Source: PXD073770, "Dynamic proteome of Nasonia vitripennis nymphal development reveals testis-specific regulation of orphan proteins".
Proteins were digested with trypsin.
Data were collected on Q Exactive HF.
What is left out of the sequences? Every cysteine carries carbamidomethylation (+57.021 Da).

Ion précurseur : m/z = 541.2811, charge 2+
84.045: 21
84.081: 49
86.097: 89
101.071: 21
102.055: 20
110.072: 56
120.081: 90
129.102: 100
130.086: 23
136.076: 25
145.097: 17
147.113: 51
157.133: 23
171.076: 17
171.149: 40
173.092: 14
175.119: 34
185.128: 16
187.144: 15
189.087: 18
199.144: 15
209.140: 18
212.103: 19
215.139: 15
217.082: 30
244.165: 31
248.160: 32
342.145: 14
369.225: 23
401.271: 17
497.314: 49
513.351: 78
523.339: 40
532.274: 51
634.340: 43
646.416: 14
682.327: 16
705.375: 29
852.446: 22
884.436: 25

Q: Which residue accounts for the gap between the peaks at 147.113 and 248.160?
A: Delta = 101.047; match: threonine (T) (residue mass 101.048).

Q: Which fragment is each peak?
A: 147.11 y1 +K | 248.16 y2 +T | 634.34 y6 | 705.38 y7 +A | 852.45 y8 +F | 129.10 y1-H2O | 130.09 y1-NH3 | 212.10 b2-H2O | 101.07 a1 | 532.27 prec-H2O++ | 84.05 imm E-H2O | 84.08 imm K-NH3 | 86.10 imm L/I | 102.06 imm E | 120.08 imm F

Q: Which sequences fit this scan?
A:
1. QTFAGSEITK	99%